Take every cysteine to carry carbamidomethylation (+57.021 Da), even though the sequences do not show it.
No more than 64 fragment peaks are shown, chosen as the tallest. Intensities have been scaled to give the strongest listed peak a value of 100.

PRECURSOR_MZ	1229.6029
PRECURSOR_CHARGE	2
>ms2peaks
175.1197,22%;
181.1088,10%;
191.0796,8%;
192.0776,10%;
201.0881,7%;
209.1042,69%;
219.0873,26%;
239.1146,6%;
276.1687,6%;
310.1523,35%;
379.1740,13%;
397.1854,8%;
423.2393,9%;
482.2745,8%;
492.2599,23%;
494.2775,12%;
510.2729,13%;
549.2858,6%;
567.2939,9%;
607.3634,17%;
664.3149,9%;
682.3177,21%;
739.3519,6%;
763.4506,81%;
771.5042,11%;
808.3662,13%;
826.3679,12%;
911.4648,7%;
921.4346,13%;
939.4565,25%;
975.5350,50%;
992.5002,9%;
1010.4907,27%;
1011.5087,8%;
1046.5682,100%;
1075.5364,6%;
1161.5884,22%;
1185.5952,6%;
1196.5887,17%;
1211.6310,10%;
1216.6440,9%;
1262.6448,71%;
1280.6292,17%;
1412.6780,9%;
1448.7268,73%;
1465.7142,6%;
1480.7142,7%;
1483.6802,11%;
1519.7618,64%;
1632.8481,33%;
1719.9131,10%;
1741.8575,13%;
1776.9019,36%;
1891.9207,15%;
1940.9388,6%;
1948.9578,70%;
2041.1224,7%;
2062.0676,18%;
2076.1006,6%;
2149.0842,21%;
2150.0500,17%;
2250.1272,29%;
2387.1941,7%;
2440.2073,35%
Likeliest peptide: AHTSLGDGSLAWTDAPDGVLAFTR (prob. 99%)
Molecular formula: C108H164N30O36 | Theoretical neutral mass: 2457.1925 Da | Error: -0.5 ppm | Explained intensity: 85% | Backbone bonds with an ion: 21 of 23 | Neutral mass: 2457.191 Da
Assignments: y1 = 175.1197, a2 = 181.1088, b2 = 209.1042, int HT = 239.1146, y2 = 276.1687, b3 = 310.1523, b4-H2O = 379.1740, b4 = 397.1854, y3 = 423.2393, a5 = 482.2745, b5-H2O = 492.2599, y4 = 494.2775, b5 = 510.2729, b6-H2O = 549.2858, b6 = 567.2939, y5 = 607.3634, b7-H2O = 664.3149, b7 = 682.3177, b8 = 739.3519, y7 = 763.4506, b9-H2O = 808.3662, b9 = 826.3679, a10 = 911.4648, b10-H2O = 921.4346, b10 = 939.4565, y9 = 975.5350, b11-H2O = 992.5002, b11 = 1010.4907, y10 = 1046.5682, y11 = 1161.5884, y23-NH3^2 = 1185.5952, b12 = 1196.5887, y12 = 1262.6448, b14 = 1412.6780, y13 = 1448.7268, b15 = 1483.6802, y14 = 1519.7618, y15 = 1632.8481, y16 = 1719.9131, y17 = 1776.9019, y18 = 1891.9207, y19 = 1948.9578, y20 = 2062.0676, y21 = 2149.0842, y22 = 2250.1272, y23 = 2387.1941

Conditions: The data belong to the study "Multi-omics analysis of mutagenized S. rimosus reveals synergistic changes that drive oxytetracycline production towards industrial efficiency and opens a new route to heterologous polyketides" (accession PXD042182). The sample under study is from Streptomyces rimosus subsp. rimosus. The sample: material: cells. Proteins were subjected to digestion with trypsin. Data were collected on Q Exactive HF. Note that fragments of known charge are reported as if singly charged.